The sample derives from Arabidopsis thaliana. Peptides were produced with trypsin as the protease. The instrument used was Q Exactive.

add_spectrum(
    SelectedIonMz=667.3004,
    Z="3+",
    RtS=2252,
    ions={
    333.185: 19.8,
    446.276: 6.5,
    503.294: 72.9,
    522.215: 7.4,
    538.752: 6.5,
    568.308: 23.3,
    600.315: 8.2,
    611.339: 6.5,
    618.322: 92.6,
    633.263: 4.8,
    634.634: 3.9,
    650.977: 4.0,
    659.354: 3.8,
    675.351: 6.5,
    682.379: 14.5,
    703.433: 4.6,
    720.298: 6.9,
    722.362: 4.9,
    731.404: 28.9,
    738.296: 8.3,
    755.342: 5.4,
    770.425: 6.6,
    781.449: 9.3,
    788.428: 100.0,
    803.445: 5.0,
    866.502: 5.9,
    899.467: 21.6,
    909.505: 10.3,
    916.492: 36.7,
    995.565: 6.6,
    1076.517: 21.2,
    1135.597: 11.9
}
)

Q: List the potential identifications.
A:
1. VGSYDESWC(cam)QGLDGLASR 99%

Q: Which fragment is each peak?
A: 333.185 (y3), 446.276 (y4), 503.294 (y5), 522.215 (b5), 600.315 (y6-H2O), 618.322 (y6), 731.404 (y7), 738.296 (b7), 770.425 (y8-H2O), 788.428 (y8), 899.467 (y9-NH3), 916.492 (y9), 1076.517 (y10)